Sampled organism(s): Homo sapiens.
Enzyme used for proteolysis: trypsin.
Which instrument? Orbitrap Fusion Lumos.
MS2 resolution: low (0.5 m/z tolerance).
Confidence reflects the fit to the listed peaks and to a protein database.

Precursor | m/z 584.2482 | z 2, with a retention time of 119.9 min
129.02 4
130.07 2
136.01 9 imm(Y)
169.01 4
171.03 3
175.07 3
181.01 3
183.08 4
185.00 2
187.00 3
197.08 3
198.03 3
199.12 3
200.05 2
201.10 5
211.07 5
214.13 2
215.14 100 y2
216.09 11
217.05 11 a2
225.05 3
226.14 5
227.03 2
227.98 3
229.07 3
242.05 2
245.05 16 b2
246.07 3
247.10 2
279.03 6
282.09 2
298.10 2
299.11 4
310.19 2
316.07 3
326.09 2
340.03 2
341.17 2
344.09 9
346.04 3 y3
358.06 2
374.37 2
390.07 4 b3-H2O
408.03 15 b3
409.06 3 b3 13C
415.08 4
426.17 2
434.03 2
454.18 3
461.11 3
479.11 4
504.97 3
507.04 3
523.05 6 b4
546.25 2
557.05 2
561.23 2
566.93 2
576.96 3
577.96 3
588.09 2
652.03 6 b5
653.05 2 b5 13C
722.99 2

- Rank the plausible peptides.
  DEYDEVAMPV (high)

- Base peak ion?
  m/z 215.14 represents y2, namely the last 2 residues (PV), charge 1+.

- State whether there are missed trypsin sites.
  No site was missed.

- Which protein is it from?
  Band 3 anion transport protein (SLC4A1, P02730), residues 902 to 911.

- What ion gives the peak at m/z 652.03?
  At m/z 652.03: b5, corresponding to the first 5 residues (DEYDE), charge 1+.